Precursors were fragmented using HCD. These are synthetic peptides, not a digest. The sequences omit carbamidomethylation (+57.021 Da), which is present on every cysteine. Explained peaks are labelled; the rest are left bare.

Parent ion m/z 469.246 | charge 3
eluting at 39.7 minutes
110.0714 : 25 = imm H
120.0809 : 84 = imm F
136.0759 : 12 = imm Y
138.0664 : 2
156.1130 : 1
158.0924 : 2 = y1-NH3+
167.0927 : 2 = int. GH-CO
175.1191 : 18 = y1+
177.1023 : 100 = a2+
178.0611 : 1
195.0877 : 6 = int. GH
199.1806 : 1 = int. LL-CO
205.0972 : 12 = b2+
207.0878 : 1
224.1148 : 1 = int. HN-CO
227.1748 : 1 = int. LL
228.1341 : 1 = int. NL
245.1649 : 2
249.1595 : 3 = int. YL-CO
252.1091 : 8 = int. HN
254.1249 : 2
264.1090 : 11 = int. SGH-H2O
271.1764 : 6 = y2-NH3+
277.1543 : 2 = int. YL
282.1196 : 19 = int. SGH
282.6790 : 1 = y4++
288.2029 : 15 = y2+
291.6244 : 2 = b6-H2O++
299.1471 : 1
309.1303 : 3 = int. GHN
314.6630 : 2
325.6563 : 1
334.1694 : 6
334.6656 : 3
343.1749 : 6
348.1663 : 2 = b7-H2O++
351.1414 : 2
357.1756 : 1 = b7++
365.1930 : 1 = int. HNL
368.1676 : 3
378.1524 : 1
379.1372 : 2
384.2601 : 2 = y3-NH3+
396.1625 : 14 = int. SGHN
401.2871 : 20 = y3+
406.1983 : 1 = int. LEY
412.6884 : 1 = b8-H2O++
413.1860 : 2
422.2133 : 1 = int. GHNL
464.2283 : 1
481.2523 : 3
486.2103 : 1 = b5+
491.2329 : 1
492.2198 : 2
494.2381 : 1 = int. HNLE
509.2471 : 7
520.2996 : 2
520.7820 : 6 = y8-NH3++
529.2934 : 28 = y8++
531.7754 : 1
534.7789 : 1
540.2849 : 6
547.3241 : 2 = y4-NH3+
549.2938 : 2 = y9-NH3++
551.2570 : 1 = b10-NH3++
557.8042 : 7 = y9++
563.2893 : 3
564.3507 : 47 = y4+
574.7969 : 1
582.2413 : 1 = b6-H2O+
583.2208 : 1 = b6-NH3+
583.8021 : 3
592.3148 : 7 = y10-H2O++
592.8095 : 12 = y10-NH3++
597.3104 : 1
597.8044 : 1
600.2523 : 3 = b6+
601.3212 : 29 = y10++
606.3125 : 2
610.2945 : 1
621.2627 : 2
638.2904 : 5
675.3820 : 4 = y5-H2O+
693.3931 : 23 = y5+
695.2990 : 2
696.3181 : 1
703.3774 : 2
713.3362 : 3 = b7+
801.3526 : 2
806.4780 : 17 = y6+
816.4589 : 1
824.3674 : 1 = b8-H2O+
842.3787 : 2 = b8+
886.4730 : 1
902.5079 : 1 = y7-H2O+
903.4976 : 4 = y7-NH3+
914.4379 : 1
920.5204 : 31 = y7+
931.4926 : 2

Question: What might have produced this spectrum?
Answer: GFSGHNLEYLLR
Probability: 0.99
Other contenders: none

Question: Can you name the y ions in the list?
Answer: y1, y2, y3, y4, y5, y6, y7, y8, y9 and y10.

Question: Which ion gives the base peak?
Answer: At m/z 177.1023: a2+, corresponding to the first 2 residues (GF), charge 1+, minus CO.

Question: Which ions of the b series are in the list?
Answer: b2, b5, b6, b7 and b8.

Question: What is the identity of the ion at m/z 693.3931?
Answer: The peak at m/z 693.3931 is assigned to y5+, which represents the last 5 residues (EYLLR), charge 1+.